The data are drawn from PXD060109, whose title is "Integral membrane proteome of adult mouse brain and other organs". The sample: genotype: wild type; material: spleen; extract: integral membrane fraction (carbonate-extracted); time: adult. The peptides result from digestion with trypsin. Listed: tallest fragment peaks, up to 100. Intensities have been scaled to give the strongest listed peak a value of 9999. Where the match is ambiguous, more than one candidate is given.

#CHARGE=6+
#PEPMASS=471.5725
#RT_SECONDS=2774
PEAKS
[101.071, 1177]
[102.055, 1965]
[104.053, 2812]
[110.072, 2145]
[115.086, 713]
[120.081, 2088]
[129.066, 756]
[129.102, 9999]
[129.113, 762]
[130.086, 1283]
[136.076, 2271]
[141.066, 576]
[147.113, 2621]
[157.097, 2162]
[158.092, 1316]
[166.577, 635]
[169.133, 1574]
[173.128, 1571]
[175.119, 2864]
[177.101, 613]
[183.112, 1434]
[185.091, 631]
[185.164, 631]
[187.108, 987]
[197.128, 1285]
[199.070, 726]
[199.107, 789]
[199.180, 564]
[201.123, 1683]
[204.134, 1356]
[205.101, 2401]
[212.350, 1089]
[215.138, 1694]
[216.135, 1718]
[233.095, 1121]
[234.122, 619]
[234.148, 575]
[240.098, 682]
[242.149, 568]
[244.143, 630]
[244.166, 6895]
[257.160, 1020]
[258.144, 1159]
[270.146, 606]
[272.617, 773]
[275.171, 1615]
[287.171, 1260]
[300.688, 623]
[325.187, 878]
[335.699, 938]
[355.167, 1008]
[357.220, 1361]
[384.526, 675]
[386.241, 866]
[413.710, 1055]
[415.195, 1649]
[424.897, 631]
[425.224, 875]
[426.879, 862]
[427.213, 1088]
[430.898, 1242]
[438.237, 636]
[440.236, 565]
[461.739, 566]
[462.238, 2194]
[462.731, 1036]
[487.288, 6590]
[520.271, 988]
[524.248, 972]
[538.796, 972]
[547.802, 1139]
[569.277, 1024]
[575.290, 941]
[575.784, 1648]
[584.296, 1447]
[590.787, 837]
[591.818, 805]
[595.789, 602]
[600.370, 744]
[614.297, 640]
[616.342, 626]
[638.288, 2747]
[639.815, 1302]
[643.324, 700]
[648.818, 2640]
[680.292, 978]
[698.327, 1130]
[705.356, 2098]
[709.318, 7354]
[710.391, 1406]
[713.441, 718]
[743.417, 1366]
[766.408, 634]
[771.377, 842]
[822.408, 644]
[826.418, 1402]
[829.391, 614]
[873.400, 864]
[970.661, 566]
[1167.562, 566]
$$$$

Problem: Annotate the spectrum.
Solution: 175.12 y1 | 440.24 y3 | 569.28 y4 | 698.33 y5 | 826.42 y6 | 413.71 y6 2+ | 520.27 y8 2+ | 584.30 y9 2+ | 648.82 y10 2+ | 705.36 y11 2+ | 771.38 y19 3+ | 216.14 b2 | 157.10 b3 2+ | 257.16 b5 2+ | 158.09 y1-NH3 | 575.29 y9-H2O 2+ | 575.78 y9-NH3 2+ | 639.82 y10-H2O 2+ | 199.11 b2-NH3 | 524.25 KEEH internal | 101.07 immonium Q | 102.06 immonium E | 104.05 immonium M | 110.07 immonium H | 129.11 immonium R

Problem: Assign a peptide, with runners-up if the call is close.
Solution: SKPVTSRPQSSEMLEQNVKEEHQR (99%)

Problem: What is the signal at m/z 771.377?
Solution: mz=771.377; ion=y19 3+; description=the last 19 residues (SRPQSSEMLEQNVKEEHQR), charge 3+

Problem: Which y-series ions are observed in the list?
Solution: y1, y3, y4, y5, y6, y8, y9, y10, y11 and y19.